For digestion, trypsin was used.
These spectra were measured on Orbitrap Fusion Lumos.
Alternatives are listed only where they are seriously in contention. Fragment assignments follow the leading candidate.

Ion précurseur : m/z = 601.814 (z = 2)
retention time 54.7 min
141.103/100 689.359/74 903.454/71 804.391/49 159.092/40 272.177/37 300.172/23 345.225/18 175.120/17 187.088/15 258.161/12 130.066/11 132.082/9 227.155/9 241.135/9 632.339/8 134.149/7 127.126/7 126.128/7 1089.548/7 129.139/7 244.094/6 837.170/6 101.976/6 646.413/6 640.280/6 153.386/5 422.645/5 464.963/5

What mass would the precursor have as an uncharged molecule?
The neutral mass is 1201.613 Da, from (m/z − 1.00728) × 2.

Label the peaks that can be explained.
[(175.120, "y1 +R"), (345.225, "y3 +GL"), (632.339, "y6 +TGE"), (689.359, "y7 +G"), (804.391, "y8 +D"), (903.454, "y9 +V"), (1089.548, "y10 +W"), (300.172, "b2 +IW"), (272.177, "a2"), (244.094, "internal GEG"), (159.092, "W immonium")]

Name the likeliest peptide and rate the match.
IWVDGTGEGLR
Confidence: 99%

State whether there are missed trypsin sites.
None present.